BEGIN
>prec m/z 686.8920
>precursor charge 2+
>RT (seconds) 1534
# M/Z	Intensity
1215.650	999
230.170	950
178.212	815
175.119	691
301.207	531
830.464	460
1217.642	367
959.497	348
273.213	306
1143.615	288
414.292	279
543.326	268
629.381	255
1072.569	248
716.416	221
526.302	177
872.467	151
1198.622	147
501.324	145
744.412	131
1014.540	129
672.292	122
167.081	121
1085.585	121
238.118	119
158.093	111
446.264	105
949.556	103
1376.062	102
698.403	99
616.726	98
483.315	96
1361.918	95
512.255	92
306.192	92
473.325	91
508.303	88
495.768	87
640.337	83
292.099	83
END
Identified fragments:
  230.17 tag ion
  175.12 y1
  301.21 b1
  830.46 b6
  959.50 y9
  273.21 a1
  414.29 b2
  543.33 y5
  629.38 b4
  1072.57 y10
  716.42 b5
  526.30 y5-NH3
  872.47 y8
  501.32 b3
  744.41 y7
  1014.54 b8
  1085.59 b9
  158.09 y1-NH3
  446.26 y4
  698.40 b5-H2O
  483.32 b3-H2O
  473.33 a3
  640.34 y6-NH3
First choice: (+229.16)-ALSQSNPSALR (very strong)
Cleavages seen: 10 of 10 | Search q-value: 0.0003 | Source protein: Transitional endoplasmic reticulum ATPase (Vcp, Q01853) | Residues: 455-465 | Measured neutral mass: 1371.769 Da | Termini: one end was not made by the enzyme | Order taken from the database: none

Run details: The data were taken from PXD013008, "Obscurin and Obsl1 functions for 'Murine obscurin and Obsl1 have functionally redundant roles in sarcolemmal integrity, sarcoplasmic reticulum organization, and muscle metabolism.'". The biological material was derived from Mus musculus. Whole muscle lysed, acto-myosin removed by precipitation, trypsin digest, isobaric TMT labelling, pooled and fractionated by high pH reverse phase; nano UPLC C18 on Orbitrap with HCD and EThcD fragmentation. Sample conditions: run type: fraction series; material: soleus muscle. The protease used was trypsin. The fragmentation method was HCD, and the measurements were made on LTQ Orbitrap Elite.